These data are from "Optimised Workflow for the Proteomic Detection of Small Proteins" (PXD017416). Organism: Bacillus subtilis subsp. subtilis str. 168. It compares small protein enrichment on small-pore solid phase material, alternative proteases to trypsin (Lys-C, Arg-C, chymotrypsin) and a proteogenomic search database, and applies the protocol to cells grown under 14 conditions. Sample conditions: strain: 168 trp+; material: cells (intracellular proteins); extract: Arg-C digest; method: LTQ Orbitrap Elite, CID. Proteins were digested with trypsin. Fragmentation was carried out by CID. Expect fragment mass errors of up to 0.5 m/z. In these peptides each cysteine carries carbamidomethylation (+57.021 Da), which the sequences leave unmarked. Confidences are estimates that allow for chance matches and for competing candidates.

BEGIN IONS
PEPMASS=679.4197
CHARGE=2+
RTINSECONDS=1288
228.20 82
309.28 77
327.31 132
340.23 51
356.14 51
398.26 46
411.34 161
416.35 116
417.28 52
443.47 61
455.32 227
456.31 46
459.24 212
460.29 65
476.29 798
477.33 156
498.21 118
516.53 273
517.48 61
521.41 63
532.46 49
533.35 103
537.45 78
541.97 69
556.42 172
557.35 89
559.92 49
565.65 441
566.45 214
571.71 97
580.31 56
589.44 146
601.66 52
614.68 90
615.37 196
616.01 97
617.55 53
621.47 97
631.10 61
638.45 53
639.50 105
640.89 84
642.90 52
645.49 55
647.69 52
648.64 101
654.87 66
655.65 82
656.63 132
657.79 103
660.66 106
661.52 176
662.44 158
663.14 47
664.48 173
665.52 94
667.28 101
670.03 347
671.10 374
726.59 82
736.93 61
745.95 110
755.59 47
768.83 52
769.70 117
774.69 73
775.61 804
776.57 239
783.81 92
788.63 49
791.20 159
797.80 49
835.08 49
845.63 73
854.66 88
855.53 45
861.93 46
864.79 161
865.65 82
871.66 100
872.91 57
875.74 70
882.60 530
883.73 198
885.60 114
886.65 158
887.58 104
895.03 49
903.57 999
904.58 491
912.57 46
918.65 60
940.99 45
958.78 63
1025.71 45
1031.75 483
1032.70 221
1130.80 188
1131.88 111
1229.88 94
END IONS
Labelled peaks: 476.29 [y(4)]; 589.44 [y(5) +I]; 775.61 [y(7) +VS]; 903.57 [y(8) +Q]; 1031.75 [y(9) +K]; 516.53 [y(9)++]; 1130.80 [y(10) +V]; 1229.88 [y(11) +V]; 228.20 [b(2) +KV]; 327.31 [b(3) +V]; 455.32 [b(4) +K]; 769.70 [b(7) +QVS]; 882.60 [b(8) +I]; 459.24 [y(4)-NH3]; 885.60 [y(8)-H2O]; 309.28 [b(3)-H2O]; 664.48 [b(6)-H2O]; 565.65 [y(10)++ or b(5)-H2O]; 670.03 [precursor-H2O++]; 456.31 [b(4) isotope]; 460.29 [y(4)-NH3 isotope]; 477.33 [y(4) isotope]; 776.57 [y(7) isotope]; 883.73 [b(8) isotope]; 904.58 [y(8) isotope]; 1032.70 [y(9) isotope]; 1131.88 [y(10) isotope]
Hits:
#1 KVVKQVSIPGFR (prob. 99%)
Mods: none; Elemental formula: C63H108N18O15; Intensity explained: 55%; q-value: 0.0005; Protein: Trigger factor (tig, P80698); Taxon: Bacillus subtilis